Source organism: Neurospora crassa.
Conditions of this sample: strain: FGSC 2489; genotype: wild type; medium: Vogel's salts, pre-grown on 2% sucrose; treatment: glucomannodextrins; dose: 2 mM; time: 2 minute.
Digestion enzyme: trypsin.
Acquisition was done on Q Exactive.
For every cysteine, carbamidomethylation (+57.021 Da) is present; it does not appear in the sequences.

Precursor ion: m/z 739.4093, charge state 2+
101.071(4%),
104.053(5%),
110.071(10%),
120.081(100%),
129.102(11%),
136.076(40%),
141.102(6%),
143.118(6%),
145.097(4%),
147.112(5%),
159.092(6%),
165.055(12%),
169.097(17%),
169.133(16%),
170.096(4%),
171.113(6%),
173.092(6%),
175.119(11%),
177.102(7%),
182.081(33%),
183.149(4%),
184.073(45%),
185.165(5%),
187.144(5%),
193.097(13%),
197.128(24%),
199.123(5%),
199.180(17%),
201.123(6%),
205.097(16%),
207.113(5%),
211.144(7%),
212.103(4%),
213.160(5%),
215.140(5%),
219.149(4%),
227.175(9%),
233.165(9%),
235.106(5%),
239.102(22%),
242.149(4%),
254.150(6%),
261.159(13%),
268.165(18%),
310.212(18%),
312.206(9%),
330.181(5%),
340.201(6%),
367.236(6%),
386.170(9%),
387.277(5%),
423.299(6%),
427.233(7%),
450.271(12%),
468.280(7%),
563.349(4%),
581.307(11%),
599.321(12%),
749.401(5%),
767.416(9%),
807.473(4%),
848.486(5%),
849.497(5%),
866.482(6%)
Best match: ILPVLGTMPAVFGY (0.75)
Observed mass: 1476.804 Da
Peak identities: [(104.05, "imm(M)"), (120.08, "imm(F)"), (136.08, "imm(Y)"), (182.08, "y1"), (199.18, "a2"), (227.18, "b2"), (239.10, "y2"), (268.17, "internal-PAV"), (310.21, "internal-LPV"), (367.24, "internal-PVLG"), (386.17, "y3"), (423.30, "b4"), (468.28, "internal-PVLGT"), (599.32, "internal-PVLGTM"), (807.47, "b8-18")]